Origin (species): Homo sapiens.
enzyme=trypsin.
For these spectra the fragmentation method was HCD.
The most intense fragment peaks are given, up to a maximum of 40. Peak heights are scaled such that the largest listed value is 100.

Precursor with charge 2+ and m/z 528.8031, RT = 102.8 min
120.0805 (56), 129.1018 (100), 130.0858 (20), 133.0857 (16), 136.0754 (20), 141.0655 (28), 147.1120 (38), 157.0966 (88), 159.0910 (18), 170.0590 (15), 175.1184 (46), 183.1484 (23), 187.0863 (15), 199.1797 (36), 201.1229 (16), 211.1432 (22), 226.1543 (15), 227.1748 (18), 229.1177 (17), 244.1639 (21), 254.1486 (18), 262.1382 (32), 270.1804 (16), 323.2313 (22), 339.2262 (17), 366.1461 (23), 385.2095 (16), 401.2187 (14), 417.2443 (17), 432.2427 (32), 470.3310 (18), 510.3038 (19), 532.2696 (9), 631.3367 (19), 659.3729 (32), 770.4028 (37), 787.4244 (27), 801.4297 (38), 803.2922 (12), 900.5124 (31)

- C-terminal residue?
  K (lysine).

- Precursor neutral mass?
  M = (m/z − 1.00728) × 2 = 1055.592 Da.

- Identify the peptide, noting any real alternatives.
  [+43.0058]-LLQNIGIDK (almost certain)

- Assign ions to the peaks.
  129.1018 a1; 130.0858 y1-17; 147.1120 y1; 157.0966 b1; 201.1229 int ID-28; 229.1177 int ID; 262.1382 y2; 270.1804 b2; 385.2095 y7-18^2+; 432.2427 y4; 659.3729 y6; 770.4028 y7-17; 787.4244 y7; 900.5124 y8

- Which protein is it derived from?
  Zinc transporter ZIP6 (SLC39A6, Q13433), residues 78 to 86.

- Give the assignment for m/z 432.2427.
  Assignment for m/z 432.2427: y4, i.e. the last 4 residues (GIDK), charge 1+.

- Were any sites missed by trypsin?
  No, none.